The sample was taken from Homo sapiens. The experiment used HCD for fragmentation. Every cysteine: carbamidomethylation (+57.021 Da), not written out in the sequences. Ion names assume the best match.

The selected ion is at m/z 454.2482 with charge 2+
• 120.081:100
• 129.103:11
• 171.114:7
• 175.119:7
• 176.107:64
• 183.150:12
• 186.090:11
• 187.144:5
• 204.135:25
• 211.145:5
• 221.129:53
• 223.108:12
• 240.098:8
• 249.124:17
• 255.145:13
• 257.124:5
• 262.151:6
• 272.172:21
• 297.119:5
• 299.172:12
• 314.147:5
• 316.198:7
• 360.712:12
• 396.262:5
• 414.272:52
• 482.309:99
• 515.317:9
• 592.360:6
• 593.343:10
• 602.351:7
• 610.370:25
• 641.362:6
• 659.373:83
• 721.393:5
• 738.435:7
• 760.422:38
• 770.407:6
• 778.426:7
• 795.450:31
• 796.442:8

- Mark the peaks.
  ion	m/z
F immonium	120.081
y7	659.373
a2	221.129
y4	414.272
y8	760.422
y2	204.135
b2	249.124
int(PI-CO)	183.150
y1-H2O	129.103
y5	515.317
y6	602.351
int(IG)	171.114
y7-H2O	641.362
int(PI)	211.145
y4-H2O	396.262

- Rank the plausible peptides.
  * FTGSTPIGK	99%

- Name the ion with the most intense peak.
  The peak at m/z 120.081 belongs to F immonium, i.e. the immonium ion of phenylalanine.

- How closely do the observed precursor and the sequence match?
  We calculate m/z 454.2478, so the error is +0.8 ppm.